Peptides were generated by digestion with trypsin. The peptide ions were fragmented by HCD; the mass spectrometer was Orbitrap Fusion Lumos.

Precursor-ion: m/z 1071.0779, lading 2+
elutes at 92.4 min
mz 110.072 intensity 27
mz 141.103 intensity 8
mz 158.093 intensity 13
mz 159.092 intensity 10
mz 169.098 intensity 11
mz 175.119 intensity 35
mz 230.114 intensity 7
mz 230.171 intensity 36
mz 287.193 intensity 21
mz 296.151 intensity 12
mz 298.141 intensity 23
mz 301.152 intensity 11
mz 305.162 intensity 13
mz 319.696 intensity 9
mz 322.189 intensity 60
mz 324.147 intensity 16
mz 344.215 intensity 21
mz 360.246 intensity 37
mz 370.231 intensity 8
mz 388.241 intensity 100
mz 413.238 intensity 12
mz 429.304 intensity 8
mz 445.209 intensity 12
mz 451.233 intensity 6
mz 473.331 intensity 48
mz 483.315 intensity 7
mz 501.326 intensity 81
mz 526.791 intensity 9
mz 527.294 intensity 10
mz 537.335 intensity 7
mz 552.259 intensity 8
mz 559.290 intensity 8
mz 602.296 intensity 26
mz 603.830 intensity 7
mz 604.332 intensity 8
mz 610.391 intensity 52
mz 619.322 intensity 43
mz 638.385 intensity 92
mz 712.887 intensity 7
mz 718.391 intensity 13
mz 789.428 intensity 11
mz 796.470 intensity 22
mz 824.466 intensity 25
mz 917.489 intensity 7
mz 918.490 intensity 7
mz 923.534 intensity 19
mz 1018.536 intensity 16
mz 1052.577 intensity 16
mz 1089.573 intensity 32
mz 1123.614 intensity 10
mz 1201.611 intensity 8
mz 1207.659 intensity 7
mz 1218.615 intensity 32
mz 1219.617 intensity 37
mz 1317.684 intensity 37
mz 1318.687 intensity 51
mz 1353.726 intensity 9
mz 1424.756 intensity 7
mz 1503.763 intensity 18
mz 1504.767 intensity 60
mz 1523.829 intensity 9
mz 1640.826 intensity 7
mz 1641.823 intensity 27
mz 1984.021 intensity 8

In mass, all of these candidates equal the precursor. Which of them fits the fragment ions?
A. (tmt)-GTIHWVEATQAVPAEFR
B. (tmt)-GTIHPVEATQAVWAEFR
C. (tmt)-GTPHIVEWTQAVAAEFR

Answer: A
Matched b and y ion counts: 21 for A, 9 for B and 5 for C.

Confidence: secure
Identified fragments: 175.12 y1+ | 322.19 y2+ | 451.23 y3+ | 619.32 y5+ | 718.39 y6+ | 789.43 y7+ | 917.49 y8+ | 1018.54 y9+ | 1089.57 y10+ | 1218.62 y11+ | 1317.68 y12+ | 1503.76 y13+ | 1640.83 y14+ | 287.19 b1+ | 388.24 b2+ | 501.33 b3+ | 638.39 b4+ | 824.47 b5+ | 923.53 b6+ | 1052.58 b7+ | 1123.61 b8+ | 158.09 y1-NH3+ | 305.16 y2-NH3+ | 602.30 y5-NH3+ | 370.23 b2-H2O+ | 483.32 b3-H2O+ | 603.83 b9-H2O++ | 360.25 a2+ | 473.33 a3+ | 610.39 a4+ | 796.47 a5+ | 141.10 internal-PA-CO | 169.10 internal-PA | 230.11 internal-TQ | 296.15 internal-HW-CO | 298.14 internal-PAE | 301.15 internal-ATQ | 324.15 internal-HW | 445.21 internal-PAEF | 552.26 internal-HWVE | 110.07 imm H | 159.09 imm W | 230.17 cleaved tag | 604.33 b9-H2O++ isotope | 918.49 y8+ isotope | 1219.62 y11+ isotope | 1318.69 y12+ isotope